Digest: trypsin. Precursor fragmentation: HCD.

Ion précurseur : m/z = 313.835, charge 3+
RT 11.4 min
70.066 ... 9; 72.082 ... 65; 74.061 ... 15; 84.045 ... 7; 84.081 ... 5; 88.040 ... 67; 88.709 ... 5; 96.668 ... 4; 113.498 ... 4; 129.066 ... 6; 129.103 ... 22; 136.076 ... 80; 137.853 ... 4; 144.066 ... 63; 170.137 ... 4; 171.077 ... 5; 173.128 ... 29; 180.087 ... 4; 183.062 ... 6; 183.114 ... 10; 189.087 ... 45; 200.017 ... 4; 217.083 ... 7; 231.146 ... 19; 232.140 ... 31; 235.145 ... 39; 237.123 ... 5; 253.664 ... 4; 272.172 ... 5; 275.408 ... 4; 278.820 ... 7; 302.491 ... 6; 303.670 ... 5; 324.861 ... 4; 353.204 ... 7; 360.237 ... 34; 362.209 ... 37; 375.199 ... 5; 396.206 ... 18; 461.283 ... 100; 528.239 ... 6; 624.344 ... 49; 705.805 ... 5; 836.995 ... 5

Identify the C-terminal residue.
Arginine, symbol R.

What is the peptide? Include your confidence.
  DTVYTKGR, probability 0.99

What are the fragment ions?
- 232.14: y2
- 360.24: y3
- 461.28: y4
- 231.15: y4^2+
- 624.34: y5
- 362.21: y6^2+
- 217.08: b2
- 303.67: y5-18^2+
- 353.20: y6-18^2+
- 88.04: a1
- 189.09: a2
- 72.08: V immonium
- 74.06: T immonium
- 84.08: K-17 immonium
- 136.08: Y immonium

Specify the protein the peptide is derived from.
Beta-casein (CSN2, P05814), residues 106 to 113.

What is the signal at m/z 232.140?
m/z 232.140 is labelled y2, which refers to the last 2 residues (GR), charge 1+.

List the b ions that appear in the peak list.
b2.

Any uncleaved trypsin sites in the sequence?
The enzyme failed to cut after K6, giving a count of 1.